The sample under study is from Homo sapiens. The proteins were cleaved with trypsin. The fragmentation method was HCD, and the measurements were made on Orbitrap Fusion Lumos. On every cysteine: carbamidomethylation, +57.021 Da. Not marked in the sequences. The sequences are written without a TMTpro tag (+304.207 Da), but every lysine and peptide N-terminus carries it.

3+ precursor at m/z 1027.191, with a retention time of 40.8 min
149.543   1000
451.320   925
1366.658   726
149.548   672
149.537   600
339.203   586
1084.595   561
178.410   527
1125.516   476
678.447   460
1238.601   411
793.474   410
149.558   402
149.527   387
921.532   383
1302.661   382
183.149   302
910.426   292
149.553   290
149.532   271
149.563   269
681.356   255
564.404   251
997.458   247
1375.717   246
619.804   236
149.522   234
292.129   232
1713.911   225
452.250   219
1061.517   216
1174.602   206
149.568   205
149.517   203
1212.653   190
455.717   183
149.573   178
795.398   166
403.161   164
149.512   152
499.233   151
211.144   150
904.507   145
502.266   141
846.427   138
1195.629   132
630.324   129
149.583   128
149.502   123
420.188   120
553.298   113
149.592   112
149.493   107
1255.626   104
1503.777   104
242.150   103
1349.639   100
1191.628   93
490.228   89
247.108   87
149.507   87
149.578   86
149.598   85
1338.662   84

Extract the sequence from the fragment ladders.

With a charge of 3+, the precursor at m/z 1027.191 amounts to 3078.551 Da as a neutral molecule.

y ions in order from the C-terminus, measured from water plus a proton (19.018):
y1 451.320: +432.302 = K(+304.21)
y2 564.404: +113.084 = L/I
y3 678.447: +114.043 = N
y4 793.474: +115.027 = D
y5 921.532: +128.058 = Q
y6 1084.595: +163.063 = Y
y7 1212.653: +128.058 = Q
y8 1375.717: +163.064 = Y
y9 1503.777: +128.060 = Q
y11 1713.911: +210.134 = a gap (could be L/I + P, in either order)
Final y -> MH+: 1365.65 = a gap, left open

b ladder, read from the N-terminal end, beginning with a proton (1.007):
b1 452.250: +451.243 = M(+15.99) with the terminal +304.21
b2 553.298: +101.048 = T
b3 681.356: +128.058 = Q
b4 795.398: +114.042 = N
b5 910.426: +115.028 = D
b6 997.458: +87.032 = S
b7 1125.516: +128.058 = Q
b8 1238.601: +113.085 = L/I
b9 1366.658: +128.057 = Q

What the steps support is M(ox)TQNDSQLQ<gap 210.134>QYQYQDNLK; they leave the rest open. L stands for leucine or isoleucine, which have the same mass.

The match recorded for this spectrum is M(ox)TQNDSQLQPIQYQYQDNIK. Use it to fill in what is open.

PI accounts for the 210.134 gap (calc. 210.137).
Peptide mass: 3078.558 Da (calculated).

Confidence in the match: near certain
Matched peaks:
451.320: y1+
1366.658: b9+
339.203: internal LQP
1084.595: y6+
1125.516: b7+
678.447: y3+
1238.601: b8+
793.474: y4+
921.532: y5+
1302.661: b9-CH4SO+
183.149: internal PI-CO
910.426: b5+
681.356: b3+
564.404: y2+
997.458: b6+
1375.717: y8+
292.129: internal QY
1713.911: y11+
452.250: b1+
1061.517: b7-CH4SO+
1174.602: b8-CH4SO+
1212.653: y7+
795.398: b4+
211.144: internal PI
904.507: y5-NH3+
502.266: internal PIQY
846.427: b5-CH4SO+
1195.629: y7-NH3+
630.324: internal PIQYQ
420.188: internal QYQ
553.298: b2+
1255.626: y18-NH3++
1503.777: y9+
242.150: internal QL
1349.639: b9-NH3+
1338.662: a9+